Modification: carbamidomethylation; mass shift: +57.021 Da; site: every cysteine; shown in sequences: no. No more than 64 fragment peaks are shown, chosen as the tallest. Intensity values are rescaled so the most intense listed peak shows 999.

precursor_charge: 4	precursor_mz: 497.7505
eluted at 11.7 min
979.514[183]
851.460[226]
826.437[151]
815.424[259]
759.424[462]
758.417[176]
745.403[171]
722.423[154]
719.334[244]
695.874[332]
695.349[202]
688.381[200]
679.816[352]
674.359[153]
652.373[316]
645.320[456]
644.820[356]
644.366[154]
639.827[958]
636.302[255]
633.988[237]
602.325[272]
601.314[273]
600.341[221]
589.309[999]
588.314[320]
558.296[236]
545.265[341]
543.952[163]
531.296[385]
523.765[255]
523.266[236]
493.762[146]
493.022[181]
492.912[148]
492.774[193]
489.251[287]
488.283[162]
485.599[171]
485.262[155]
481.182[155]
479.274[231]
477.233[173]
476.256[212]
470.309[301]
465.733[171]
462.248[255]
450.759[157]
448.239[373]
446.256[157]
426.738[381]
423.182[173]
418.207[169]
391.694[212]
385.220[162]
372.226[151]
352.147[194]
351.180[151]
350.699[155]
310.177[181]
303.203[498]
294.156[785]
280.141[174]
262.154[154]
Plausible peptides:
#1 ADTAAHQSVQQEANKVYK - 90%
PTMs: none
Molecular formula: C84H134N26O30
Calculated mass: 1986.9759 Da
Mass error: -1.5 ppm
Explained intensity: 7%
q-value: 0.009
Source protein: Uncharacterized protein (MXAN_4024, Q1D570)
Location: 123-140
Measured neutral mass: 1986.973 Da
What each peak is: {"310.177": "y2+", "722.423": "y6+", "851.460": "y7+", "815.424": "y14++", "543.952": "y14+++", "601.314": "y16+++"}

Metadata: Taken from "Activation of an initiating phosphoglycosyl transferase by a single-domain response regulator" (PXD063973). Organism: Myxococcus xanthus DK 1622. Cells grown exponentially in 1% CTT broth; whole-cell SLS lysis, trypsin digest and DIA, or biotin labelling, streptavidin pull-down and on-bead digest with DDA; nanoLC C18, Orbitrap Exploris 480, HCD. The sample: strain: DK1622 background; material: cells. The protein sample was treated with trypsin for digestion. MS instrument: Orbitrap Exploris 480 | fragmentation: HCD.